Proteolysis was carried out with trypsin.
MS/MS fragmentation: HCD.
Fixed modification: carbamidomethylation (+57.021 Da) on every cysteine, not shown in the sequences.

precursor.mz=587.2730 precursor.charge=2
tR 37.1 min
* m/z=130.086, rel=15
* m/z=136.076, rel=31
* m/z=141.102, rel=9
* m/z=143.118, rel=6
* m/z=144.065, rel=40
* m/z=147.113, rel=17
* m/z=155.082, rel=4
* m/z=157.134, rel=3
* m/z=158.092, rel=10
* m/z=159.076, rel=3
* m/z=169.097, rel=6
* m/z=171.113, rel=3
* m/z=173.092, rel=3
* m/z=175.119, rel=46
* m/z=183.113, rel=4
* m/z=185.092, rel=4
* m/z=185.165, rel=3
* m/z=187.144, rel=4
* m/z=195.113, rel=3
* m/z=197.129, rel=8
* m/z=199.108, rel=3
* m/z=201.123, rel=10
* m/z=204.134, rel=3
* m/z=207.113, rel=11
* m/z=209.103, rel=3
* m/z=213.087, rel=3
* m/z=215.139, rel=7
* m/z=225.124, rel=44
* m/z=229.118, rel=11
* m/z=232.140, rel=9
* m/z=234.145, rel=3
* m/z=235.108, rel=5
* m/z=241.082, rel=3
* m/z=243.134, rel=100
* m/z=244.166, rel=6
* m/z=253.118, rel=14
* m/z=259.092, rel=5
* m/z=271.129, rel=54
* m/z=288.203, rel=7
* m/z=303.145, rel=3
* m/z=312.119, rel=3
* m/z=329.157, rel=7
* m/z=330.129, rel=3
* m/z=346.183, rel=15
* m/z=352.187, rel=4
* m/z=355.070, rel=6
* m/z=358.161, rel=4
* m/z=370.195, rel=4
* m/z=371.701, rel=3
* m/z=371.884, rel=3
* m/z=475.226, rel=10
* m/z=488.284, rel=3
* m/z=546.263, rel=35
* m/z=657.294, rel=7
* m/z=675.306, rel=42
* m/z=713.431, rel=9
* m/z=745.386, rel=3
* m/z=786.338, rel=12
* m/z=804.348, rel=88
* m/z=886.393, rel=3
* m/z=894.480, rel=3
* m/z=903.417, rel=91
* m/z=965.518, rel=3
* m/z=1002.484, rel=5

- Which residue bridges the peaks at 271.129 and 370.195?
  Measured gap 99.066 versus residue mass 99.068: a match to valine (V).

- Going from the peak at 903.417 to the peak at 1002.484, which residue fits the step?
  That is a gap of 99.067, so it matches valine (V) (residue mass 99.068).

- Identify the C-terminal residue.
  R, arginine.

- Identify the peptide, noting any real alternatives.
  - [Acetyl]-EVVEEAENGR (99%)

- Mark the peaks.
  144.07: a1 | 158.09: y1-NH3 | 175.12: y1 | 201.12: int. VE-CO | 229.12: int. VE | 232.14: y2 | 241.08: int. EE-H2O | 243.13: a2 | 253.12: b2-H2O | 259.09: int. EE | 271.13: b2 | 312.12: int. EEA-H2O | 329.16: y3-NH3 | 330.13: int. EEA | 346.18: y3 | 352.19: b3-H2O | 358.16: int. VEE | 370.20: b3 | 475.23: y4 | 546.26: y5 | 657.29: y6-H2O | 675.31: y6 | 786.34: y7-H2O | 804.35: y7 | 886.39: y8-NH3 | 903.42: y8 | 1002.48: y9

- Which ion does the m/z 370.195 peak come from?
  The identity of the m/z 370.195 peak is b3: the first 3 residues (EVV), charge 1+.

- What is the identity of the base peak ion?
  The ion observed at m/z 243.134 is a2. It represents the first 2 residues (EV), charge 1+, minus CO.

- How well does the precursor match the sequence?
  m/z calculated: 587.2727. Resulting error: +0.4 ppm.